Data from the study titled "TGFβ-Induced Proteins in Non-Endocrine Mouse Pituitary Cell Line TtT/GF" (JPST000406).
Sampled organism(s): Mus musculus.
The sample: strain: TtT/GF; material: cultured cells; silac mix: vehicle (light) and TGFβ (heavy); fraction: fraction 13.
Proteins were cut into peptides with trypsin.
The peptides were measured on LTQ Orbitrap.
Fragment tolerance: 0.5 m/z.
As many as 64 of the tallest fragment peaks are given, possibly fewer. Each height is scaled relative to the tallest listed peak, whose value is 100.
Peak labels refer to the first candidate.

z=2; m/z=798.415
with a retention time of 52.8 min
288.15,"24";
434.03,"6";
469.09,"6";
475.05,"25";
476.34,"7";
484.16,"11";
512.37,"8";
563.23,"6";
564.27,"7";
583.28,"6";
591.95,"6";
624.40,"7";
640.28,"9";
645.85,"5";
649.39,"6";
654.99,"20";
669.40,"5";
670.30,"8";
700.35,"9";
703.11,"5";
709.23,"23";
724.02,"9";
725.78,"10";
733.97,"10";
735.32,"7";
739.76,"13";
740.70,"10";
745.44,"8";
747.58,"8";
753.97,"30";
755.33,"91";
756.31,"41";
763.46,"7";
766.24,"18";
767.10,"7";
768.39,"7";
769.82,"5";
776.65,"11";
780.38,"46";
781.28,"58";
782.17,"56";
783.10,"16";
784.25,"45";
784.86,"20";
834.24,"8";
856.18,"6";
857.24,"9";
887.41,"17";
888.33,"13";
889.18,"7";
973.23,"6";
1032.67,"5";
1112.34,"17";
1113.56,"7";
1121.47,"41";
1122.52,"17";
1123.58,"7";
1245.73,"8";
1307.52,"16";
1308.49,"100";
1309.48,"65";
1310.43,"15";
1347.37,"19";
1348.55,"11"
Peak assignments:
ion	m/z
y3 +PTA	288.15
y5 +PV	484.16
y7 +PQ	709.23
y8 +M[Oxidation]	856.18
y11 +PPA	1121.47
y13 +PE	1347.37
y15(2+) +GK[Label:13C(6)]	769.82
b5	475.05
b7 +PP	669.40
b9 +AM[Oxidation]	887.41
b11 +PQ	1112.34
b13 +PV	1308.49
b13(2+)	654.99
b15(2+) +PT	753.97
y11+i	1122.52
b13+i	1309.48
y13+i	1348.55
Candidate sequences:
1. GGK[Label:13C(6)]PEPPAM[Oxidation]PQPVPTA (70%)
2. GGK[Label:13C(6)]PEPP[Oxidation]AMPQPVPTA (15%)
3. GGK[Label:13C(6)]PEP[Oxidation]PAMPQPVPTA (10%)
The doubt is over which residue is modified.
Measured neutral mass: 1594.815 Da